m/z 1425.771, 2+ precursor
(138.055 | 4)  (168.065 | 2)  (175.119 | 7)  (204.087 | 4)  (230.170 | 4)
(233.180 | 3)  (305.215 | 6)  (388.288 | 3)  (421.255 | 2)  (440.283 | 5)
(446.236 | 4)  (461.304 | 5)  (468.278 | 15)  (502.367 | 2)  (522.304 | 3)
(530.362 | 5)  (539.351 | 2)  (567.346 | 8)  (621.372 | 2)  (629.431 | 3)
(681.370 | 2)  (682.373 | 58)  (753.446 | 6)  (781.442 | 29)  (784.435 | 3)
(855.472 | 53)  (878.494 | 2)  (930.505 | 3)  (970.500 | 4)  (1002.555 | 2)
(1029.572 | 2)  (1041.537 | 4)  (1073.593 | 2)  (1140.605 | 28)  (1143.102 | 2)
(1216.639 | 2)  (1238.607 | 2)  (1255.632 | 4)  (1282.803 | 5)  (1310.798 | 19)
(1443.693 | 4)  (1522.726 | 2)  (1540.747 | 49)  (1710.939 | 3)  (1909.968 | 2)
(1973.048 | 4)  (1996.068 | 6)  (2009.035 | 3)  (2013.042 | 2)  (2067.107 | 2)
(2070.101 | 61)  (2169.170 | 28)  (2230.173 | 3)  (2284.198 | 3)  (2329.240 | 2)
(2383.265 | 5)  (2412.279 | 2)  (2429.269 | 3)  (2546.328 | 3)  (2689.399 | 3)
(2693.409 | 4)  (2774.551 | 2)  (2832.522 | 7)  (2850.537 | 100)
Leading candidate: (+304.21)-YVDVPK(+304.21)PGMDVADAYVTFVR, 0.99
Modified residues: a TMTpro tag on the N-terminus and a TMTpro tag on K6; Molecular formula: C119[13C]14H206N26[15N]4O36S; Matched intensity: 89%; Cleavages seen: 17 of 19; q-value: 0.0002; Species: Rattus norvegicus; Order taken from the database: G8-M9, F18-V19
Explained peaks: y1 (175.12) | whole tag (305.22) | y3 (421.26) | a1 (440.28) | b1 (468.28) | int(PK(+304.21)-CO) (502.37) | y4 (522.30) | int(PK(+304.21)) (530.36) | a2 (539.35) | b2 (567.35) | y5 (621.37) | int(VPK(+304.21)) (629.43) | b3 (682.37) | a4 (753.45) | b4 (781.44) | y6 (784.44) | y7 (855.47) | b5 (878.49) | int(PK(+304.21)PGMD) (930.51) | y8 (970.50) | y9 (1041.54) | y10 (1140.61) | y11-NH3 (1238.61) | y11 (1255.63) | a6 (1282.80) | b6 (1310.80) | y13 (1443.69) | y14-H2O (1522.73) | y14 (1540.75) | b10 (1710.94) | y15 (1973.05) | b13 (1996.07) | b14 (2067.11) | y16 (2070.10) | y17 (2169.17) | b15 (2230.17) | y18 (2284.20) | b16 (2329.24) | y19 (2383.27) | b17-H2O (2412.28) | parent (2850.54)

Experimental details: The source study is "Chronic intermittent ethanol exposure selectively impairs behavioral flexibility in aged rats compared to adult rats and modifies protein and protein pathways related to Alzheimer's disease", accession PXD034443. Organism: Rattus norvegicus. Peptides were produced with trypsin as the protease. Analysis was carried out on Q Exactive HF.